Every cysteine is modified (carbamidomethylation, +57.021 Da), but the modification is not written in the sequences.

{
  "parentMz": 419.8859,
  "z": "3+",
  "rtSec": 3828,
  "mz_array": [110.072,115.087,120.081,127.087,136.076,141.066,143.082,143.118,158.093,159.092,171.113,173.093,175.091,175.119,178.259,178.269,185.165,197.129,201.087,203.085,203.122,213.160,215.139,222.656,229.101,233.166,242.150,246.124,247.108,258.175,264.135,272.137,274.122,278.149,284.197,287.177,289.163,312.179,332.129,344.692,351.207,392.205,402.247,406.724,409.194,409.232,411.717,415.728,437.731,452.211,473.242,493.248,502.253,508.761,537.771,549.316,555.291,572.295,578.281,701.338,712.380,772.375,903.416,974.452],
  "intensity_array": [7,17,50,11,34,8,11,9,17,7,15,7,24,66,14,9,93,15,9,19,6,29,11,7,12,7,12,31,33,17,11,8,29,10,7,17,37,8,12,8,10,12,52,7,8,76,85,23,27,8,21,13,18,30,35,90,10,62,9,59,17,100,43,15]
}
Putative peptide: IVAAMAEYPHR, probability 99%
Mods: none; Calculated mass: 1256.6336 Da; Mass error: +1.8 ppm; Bond coverage: 9 of 10; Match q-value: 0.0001; Observed mass: 1256.636 Da; Order not fixed by the main ion series: I1-V2
Fragment ions: 110.072 is imm. H | 115.087 is internal-AA-CO | 136.076 is imm. Y | 143.082 is internal-AA | 143.118 is internal-VA-CO | 158.093 is y1-NH3 | 171.113 is internal-VA | 173.093 is internal-AE-CO | 175.091 is internal-AM-CO | 175.119 is y1 | 185.165 is a2 | 201.087 is internal-AE | 203.085 is internal-AM | 213.160 is b2 | 242.150 is internal-VAA | 274.122 is internal-AAM | 284.197 is b3 | 312.179 is y2 | 332.129 is internal-MAE | 392.205 is y3-NH3 | 409.232 is y3 | 452.211 is y7++ | 572.295 is y4 | 701.338 is y5 | 772.375 is y6 | 903.416 is y7 | 974.452 is y8

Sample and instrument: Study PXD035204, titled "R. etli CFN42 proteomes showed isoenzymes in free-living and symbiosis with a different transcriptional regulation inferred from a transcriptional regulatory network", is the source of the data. Sample species: Rhizobium etli CFN 42. Conditions of this sample: strain: CFN42; material: free-living cells; setting: free-living culture; time: 6 h growth; medium: minimal medium with ammonium chloride and succinate. Proteins were proteolysed with trypsin. MS2 spectra: HCD, acquired on LTQ.